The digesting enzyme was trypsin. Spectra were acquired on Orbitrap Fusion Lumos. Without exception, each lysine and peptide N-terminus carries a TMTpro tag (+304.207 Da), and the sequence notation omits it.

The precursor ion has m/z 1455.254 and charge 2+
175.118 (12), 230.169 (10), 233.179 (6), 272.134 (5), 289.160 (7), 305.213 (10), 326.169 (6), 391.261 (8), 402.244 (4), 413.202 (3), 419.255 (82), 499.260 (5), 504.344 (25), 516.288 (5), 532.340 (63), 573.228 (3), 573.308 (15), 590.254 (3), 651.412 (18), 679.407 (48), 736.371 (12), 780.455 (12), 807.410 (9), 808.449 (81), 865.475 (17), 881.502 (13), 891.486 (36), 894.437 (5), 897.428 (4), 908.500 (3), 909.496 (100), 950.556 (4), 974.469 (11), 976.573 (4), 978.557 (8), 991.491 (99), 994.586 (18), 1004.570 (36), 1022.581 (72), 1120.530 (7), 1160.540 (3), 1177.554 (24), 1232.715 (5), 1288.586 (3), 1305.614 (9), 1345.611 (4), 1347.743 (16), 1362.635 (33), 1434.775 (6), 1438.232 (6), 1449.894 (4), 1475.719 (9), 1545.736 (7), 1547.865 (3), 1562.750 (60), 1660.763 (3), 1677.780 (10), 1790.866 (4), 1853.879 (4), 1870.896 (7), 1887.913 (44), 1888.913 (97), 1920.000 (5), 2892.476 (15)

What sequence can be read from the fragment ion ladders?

Precursor neutral mass is 2908.493 Da (m/z 1455.254, charge state 2+).

The y series goes from the C-terminus, and its starting value is water plus a proton (19.018):
y1 175.118: +156.100 = R
y2 289.160: +114.042 = N
y3 402.244: +113.084 = L/I
y4 516.288: +114.044 = N
y5 573.308: +57.020 = G
y6 736.371: +163.063 = Y
y7 807.410: +71.039 = A
y8 894.437: +87.027 = S
y9 991.491: +97.054 = P
y10 1120.530: +129.039 = E
y11 1177.554: +57.024 = G
y12 1305.614: +128.060 = Q
y13 1362.635: +57.021 = G
y14 1475.719: +113.084 = L/I
y15 1562.750: +87.031 = S
y16 1677.780: +115.030 = D
y17 1790.866: +113.086 = L/I
y18 1887.913: +97.047 = P
From the last y ion to the whole peptide (MH+): 1021.59 = residues left unassigned

b ions: N-terminus first, starting mass one proton (1.007):
b1 419.255: +418.248 = N with the terminal +304.21
b2 532.340: +113.085 = L/I
b3 679.407: +147.067 = F
b4 808.449: +129.042 = E
b5 909.496: +101.047 = T
b6 1022.581: +113.085 = L/I
b8 1232.715: +210.134 = a gap consistent with L/I + P
b9 1347.743: +115.028 = D
b10 1434.775: +87.032 = S
b11 1547.865: +113.090 = L/I

The spectrum is assigned to NLFETLPLDSIGQGEPSAYGNINR, calculated mass 2908.489 Da. Telling L from I takes more than these masses.

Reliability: 99%
What each peak is: 175.118: y1+, 272.134: y2-NH3+, 289.160: y2+, 305.213: whole tag, 326.169: PLD internal, 391.261: a1+, 402.244: y3+, 413.202: PLDS internal, 419.255: b1+, 499.260: y4-NH3+, 504.344: a2+, 516.288: y4+, 532.340: b2+, 573.308: y5+, 590.254: PSAYGN internal, 651.412: a3+, 679.407: b3+, 736.371: y6+, 780.455: a4+, 807.410: y7+, 808.449: b4+, 881.502: a5+, 891.486: b5-H2O+, 894.437: y8+, 909.496: b5+, 974.469: y9-NH3+, 991.491: y9+, 994.586: a6+, 1004.570: b6-H2O+, 1022.581: b6+, 1120.530: y10+, 1160.540: y11-NH3+, 1177.554: y11+, 1232.715: b8+, 1288.586: y12-NH3+, 1305.614: y12+, 1345.611: y13-NH3+, 1347.743: b9+, 1362.635: y13+, 1434.775: b10+, 1475.719: y14+, 1545.736: y15-NH3+, 1547.865: b11+, 1562.750: y15+, 1660.763: y16-NH3+, 1677.780: y16+, 1790.866: y17+, 1870.896: y18-NH3+, 1887.913: y18+, 1888.913: y18+ M+1